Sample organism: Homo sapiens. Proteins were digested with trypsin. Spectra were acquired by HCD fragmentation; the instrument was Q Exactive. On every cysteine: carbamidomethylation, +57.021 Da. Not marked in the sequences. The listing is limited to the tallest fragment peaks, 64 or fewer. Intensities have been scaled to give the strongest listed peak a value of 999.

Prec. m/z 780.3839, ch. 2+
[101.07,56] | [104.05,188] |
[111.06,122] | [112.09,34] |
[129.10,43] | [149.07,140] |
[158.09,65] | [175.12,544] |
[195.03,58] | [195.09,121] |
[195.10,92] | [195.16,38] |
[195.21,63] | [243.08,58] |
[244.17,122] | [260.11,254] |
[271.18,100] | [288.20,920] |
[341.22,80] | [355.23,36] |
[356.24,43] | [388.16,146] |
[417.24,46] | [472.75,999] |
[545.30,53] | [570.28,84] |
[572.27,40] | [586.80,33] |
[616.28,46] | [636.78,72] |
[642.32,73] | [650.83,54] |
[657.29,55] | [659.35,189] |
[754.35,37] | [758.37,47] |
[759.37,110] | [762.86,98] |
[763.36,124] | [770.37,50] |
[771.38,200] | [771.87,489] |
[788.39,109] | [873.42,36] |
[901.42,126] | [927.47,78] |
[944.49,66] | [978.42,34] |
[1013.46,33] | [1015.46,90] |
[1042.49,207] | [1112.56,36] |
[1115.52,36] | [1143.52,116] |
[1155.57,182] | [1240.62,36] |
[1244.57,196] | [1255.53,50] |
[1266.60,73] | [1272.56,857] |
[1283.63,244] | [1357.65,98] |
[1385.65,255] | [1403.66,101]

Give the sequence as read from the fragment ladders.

Since the precursor at m/z 780.3839 has charge 2+, its neutral mass is 1558.753 Da.

y series, reading in from the C-terminus, initial value water plus a proton (19.018):
y1 175.12: +156.10 = R
y2 288.20: +113.08 = L/I
y3 417.24: +129.04 = E
y4 545.30: +128.06 = Q
y5 659.35: +114.05 = N
y6 788.39: +129.04 = E
y7 944.49: +156.10 = R
From the last y ion to the whole peptide (MH+): 615.27 = residues not identified by this step

The b ions, taken from the N-terminus, build up from a proton (1.007):
b2 260.11: +259.10 = perhaps C(+57.02) + V, or M + Q (order unknown)
b3 388.16: +128.05 = Q
b5 616.28: +228.12 = perhaps D + L/I, or E + V (order unknown)
b7 901.42: +285.14 = perhaps E + R, or V + W (order unknown)
b8 1015.46: +114.04 = N
b9 1143.52: +128.06 = Q
b10 1272.56: +129.04 = E
b11 1385.65: +113.09 = L/I
Subtracting water and the last b ion from MH+: 156.10 = R

What the steps support is {259.10}Q{228.12}RENQELR; they leave the rest open. L = Leu or Ile.

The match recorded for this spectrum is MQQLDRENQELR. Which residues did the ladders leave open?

259.10: MQ, 259.099 by calculation
228.12: LD, 228.111 by calculation
Calculated mass 1558.752 Da; observed 1558.753 Da.

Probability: 0.99
Fragment annotation: y1+ +R 175.12, y2+ +L 288.20, y3+ +E 417.24, y4+ +Q 545.30, y5+ +N 659.35, y6+ +E 788.39, y7+ +R 944.49, y7++ 472.75, y9++ +LD 586.80, y10++ +Q 650.83, b2+ +MQ 260.11, b3+ +Q 388.16, b5+ +LD 616.28, b7+ +RE 901.42, b8+ +N 1015.46, b9+ +Q 1143.52, b9++ 572.27, b10+ +E 1272.56, b10++ 636.78, b11+ +L 1385.65, y1-NH3+ 158.09, y2-NH3+ 271.18, y5-NH3+ 642.32, y6-H2O+ 770.37, y7-NH3+ 927.47, y8-NH3+ 1042.49, y9-NH3+ 1155.57, y10-NH3+ 1283.63, b2-NH3+ 243.08, b10-NH3+ 1255.53, a7+ 873.42, a9+ 1115.52, a10+ 1244.57, a11+ 1357.65, parent-H2O++ 771.38, parent-NH3++ 771.87, imm. Q 101.07, imm. M 104.05, imm. R-NH3 112.09